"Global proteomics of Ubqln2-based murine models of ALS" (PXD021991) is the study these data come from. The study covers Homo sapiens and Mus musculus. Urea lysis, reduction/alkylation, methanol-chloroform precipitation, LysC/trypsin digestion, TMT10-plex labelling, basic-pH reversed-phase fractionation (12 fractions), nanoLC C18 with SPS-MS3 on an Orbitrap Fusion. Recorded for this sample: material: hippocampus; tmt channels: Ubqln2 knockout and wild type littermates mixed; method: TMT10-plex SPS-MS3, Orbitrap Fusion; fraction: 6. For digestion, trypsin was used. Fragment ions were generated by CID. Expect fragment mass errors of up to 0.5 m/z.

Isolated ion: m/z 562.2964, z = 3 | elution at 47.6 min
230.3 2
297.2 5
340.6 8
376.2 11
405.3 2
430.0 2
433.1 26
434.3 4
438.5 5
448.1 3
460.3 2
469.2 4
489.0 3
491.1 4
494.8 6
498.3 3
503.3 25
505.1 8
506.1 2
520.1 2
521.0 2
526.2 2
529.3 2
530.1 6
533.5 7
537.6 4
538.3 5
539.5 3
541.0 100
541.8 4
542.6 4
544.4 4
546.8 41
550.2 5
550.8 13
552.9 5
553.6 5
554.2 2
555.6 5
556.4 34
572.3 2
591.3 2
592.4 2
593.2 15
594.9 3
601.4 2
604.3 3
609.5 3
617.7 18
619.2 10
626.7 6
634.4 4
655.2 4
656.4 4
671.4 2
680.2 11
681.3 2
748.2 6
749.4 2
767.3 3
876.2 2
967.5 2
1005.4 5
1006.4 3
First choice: [+229.1629]-YQLNQESC[+57.0215]GK[+229.1629] (0.99)
Mods: a TMT 6/10/11-plex tag on the N-terminus, carbamidomethylation on C8 and a TMT 6/10/11-plex tag on K10
Calculated monoisotopic mass: 1683.8656 Da
Precursor mass error: +1.0 ppm
From protein: Fractalkine (Cx3cl1, O35188)
Taxon: Mus musculus
Order taken from the database: Y1-N4
Fragment matches: {"376.2": "y1", "433.1": "y2", "434.3": "y2 iso1", "469.2": "y6²⁺", "503.3": "b6²⁺", "546.8": "b7²⁺", "556.4": "precursor-H2O³⁺", "593.2": "y3", "617.7": "b8-H2O²⁺", "626.7": "b8²⁺", "680.2": "y4", "681.3": "y4 iso1", "748.2": "b4", "749.4": "b4 iso1", "876.2": "b5", "1005.4": "b6", "1006.4": "b6 iso1"}